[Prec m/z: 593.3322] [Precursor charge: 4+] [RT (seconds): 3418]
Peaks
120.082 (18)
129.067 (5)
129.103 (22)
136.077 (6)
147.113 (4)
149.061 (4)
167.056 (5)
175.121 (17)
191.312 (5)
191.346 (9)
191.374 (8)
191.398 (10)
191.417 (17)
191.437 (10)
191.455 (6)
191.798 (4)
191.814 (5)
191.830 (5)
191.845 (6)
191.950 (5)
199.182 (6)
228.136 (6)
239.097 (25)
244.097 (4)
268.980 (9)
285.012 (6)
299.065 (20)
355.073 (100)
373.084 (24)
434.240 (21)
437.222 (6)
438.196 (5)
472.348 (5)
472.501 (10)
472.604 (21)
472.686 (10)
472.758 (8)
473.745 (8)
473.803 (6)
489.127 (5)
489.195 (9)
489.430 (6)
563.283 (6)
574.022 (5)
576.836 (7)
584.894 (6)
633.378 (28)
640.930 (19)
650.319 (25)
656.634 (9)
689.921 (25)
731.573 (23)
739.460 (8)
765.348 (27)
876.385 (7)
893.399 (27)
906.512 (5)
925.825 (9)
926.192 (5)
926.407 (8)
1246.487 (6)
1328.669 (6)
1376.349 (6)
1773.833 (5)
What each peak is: y1 at 175.12; y4 at 434.24; y5 at 563.28; y6 at 650.32; y7 at 765.35; y8 at 893.40; b2^2+ at 129.10; b10^2+ at 576.84; b11^2+ at 633.38; b12^2+ at 689.92; b13^2+ at 739.46; y8-NH3 at 876.39; y8-H2O^2+ at 438.20; b12-H3PO4^2+ at 640.93
Best candidate: KKKPPVS[+79.9663]PPLLLVQDSETTGR
How sure: high
Mods: phosphorylation on S7
Mass error: +11.7 ppm
Bonds covered: 10 of 20
From protein: Structure-specific endonuclease subunit SLX4 (SLX4, Q8IY92)
Position in protein: 461-481
Species: Homo sapiens
Neutral mass: 2369.300 Da
Residues the ladder does not order: K3-L10, T18-G20

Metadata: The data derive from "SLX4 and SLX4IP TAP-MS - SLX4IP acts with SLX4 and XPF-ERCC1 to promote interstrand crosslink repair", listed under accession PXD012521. Source organism: Homo sapiens. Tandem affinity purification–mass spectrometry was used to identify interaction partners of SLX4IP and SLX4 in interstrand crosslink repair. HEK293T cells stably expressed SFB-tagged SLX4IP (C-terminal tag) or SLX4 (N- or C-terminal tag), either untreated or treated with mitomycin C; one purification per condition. Experimental condition: strain: HEK293T; material: cells; treatment: mitomycin C; dose: 100 ng/ml; time: 24 h; extract: tandem affinity purification (streptavidin and S-protein beads). Digest: trypsin. These are HCD spectra acquired on Q Exactive.